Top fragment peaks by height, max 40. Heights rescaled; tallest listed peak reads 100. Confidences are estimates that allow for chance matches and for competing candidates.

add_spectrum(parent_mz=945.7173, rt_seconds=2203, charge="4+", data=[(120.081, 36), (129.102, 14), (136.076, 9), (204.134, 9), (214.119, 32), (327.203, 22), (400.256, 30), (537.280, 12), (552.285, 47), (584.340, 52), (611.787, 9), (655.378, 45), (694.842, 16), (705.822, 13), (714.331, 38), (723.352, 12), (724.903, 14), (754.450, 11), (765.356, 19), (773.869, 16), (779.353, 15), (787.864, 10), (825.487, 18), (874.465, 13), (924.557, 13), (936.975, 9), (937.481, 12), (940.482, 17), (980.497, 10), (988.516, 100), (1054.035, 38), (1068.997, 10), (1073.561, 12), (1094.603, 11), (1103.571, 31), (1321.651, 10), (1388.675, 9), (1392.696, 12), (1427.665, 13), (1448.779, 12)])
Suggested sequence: VNLIGEHTDYNNGFVMPMALDNHC[+71.0371]VVAVAPSPVGK [0.35]
Matched peaks: 204.134 -> y2, 400.256 -> y4, 584.340 -> y6, 655.378 -> y7, 754.450 -> y8, 825.487 -> y9, 924.557 -> y10, 1448.779 -> y14, 874.465 -> y17++, 988.516 -> y19++, 1054.035 -> y20++, 1103.571 -> y21++, 214.119 -> b2, 327.203 -> b3, 1427.665 -> b13, 714.331 -> b13++, 787.864 -> b14++, 129.102 -> y1-H2O, 1392.696 -> y26-NH3++, 705.822 -> b13-NH3++, 779.353 -> b14-NH3++, 120.081 -> imm(F), 136.076 -> imm(Y)

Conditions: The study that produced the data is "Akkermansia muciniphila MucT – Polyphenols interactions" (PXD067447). Taxonomy: Akkermansia muciniphila ATCC BAA-835. The sample: strain: MucT (ATCC BAA-835); material: cells; medium: basal medium; treatment: vehicle control; time: 21 h. enzyme=trypsin. These are HCD spectra acquired on Orbitrap Exploris 480.